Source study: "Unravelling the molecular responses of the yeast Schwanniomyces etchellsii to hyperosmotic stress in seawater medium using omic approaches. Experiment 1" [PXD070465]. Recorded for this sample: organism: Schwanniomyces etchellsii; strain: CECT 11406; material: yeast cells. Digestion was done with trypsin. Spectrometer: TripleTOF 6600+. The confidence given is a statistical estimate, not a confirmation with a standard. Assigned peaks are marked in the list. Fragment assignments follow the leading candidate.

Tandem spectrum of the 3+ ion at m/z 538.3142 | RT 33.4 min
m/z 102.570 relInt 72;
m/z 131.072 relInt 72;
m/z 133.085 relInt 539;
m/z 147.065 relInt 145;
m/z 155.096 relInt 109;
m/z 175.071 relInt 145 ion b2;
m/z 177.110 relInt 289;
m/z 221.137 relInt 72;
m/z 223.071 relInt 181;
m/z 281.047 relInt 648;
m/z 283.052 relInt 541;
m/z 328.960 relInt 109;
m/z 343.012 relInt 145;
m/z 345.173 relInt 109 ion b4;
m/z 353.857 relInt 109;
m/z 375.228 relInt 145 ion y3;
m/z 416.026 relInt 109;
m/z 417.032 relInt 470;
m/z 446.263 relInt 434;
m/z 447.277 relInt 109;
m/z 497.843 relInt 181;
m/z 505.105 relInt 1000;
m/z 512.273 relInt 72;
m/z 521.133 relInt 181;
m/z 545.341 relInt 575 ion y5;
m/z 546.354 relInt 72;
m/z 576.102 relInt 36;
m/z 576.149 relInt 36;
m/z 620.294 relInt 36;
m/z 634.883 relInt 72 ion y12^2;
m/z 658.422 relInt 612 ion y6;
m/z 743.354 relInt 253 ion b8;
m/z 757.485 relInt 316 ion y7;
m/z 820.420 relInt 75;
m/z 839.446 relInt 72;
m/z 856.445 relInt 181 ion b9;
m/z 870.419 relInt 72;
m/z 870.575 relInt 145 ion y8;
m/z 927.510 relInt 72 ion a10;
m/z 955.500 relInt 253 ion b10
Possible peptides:
#1 SSGISPDVIVIVATVR - fairly high, 90%
Chemical formula: C71H125N19O23 | Theoretical neutral mass: 1611.9196 Da | Precursor mass error: +0.7 ppm | Cleavages seen: 7 of 15 | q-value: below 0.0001 | Measured neutral mass: 1611.921 Da | Residues whose order the peaks leave open: G3-I4, S5-V8, V12-A13, T14-R16